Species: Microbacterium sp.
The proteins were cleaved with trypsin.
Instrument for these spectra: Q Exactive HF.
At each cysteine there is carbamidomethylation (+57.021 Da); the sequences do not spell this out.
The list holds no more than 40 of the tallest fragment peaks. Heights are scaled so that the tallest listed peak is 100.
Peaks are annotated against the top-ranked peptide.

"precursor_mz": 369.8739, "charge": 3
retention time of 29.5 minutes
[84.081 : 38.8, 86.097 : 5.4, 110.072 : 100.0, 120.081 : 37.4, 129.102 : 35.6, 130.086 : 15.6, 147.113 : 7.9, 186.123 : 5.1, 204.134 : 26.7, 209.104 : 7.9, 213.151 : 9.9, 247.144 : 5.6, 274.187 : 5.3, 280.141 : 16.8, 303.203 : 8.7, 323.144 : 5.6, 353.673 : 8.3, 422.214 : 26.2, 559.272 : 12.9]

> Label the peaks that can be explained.
110.072: imm. H, 84.081: imm. K-NH3, 120.081: imm. F, 129.102: y1-H2O, 204.134: y2, 422.214: b4, 280.141: b5(2+), 130.086: y1-NH3, 559.272: b5, 303.203: y3, 353.673: b6(2+), 147.113: y1, 209.104: b2, 247.144: internal FV, 323.144: b3, 186.123: y2-H2O

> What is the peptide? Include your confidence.
HANVHFVVGK, 99%

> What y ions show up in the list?
y1, y2 and y3.

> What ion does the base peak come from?
The signal at m/z 110.072 is annotated imm. H: the immonium ion of histidine.

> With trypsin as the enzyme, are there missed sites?
None were missed.

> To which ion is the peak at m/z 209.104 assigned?
Peak m/z 209.104 -> b2: the first 2 residues (HA), charge 1+.